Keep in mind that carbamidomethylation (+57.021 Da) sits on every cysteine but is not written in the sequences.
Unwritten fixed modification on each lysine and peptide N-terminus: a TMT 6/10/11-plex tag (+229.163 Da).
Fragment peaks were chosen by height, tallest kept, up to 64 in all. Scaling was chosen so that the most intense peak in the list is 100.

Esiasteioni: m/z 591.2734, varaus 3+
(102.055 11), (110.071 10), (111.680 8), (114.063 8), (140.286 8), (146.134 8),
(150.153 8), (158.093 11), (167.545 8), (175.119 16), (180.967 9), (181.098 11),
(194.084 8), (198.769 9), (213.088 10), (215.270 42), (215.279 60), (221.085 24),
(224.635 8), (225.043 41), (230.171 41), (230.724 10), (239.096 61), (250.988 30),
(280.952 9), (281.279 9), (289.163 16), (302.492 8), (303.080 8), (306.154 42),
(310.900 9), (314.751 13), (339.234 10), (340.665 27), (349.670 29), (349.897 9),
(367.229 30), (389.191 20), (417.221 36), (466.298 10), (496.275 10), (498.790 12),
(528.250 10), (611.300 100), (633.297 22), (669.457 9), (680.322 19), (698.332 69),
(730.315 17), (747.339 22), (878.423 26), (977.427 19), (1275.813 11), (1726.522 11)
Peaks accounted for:
  175.119 y1
  289.163 y3
  417.221 y4
  633.297 y6
  747.339 y7
  977.427 y9
  367.229 b1
  496.275 b2
  611.300 b3
  306.154 b3 2+
  698.332 b4
  349.670 b4 2+
  158.093 y1-NH3
  528.250 y5-H2O
  730.315 y7-NH3
  680.322 b4-H2O
  340.665 b4-H2O 2+
  389.191 b5-H2O 2+
  878.423 b6-H2O
  339.234 a1
  102.055 Imm-E
  110.071 Imm-H
  230.171 intact tag
ID: HEDSPTENSEQGGR 99%
PTMs: only the fixed ones
Share of listed intensity explained: 56%
Bonds covered: 10 of 13
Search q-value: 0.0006
From protein: Apoptosis-stimulating of p53 protein 1 (PPP1R13B, Q96KQ4)
Observed mass: 1770.798 Da

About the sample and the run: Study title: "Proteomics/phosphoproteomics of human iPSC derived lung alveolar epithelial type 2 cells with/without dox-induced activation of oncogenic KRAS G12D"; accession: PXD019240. Sampled organism(s): Homo sapiens. Recorded for this sample: strain: iPSC line with NKX2-1 GFP and SFTPC tdTomato reporters; material: iPSC-derived alveolar epithelial type 2 cells; genotype: doxycycline-inducible KRAS G12D in AAVS1; extract: whole proteome; tmt mix: doxycycline vs vehicle. Proteins were cut into peptides with trypsin. Data were collected on Q Exactive HF-X. The peak lists were processed by MaxQuant, which moves fragments of known charge to their 1+ m/z.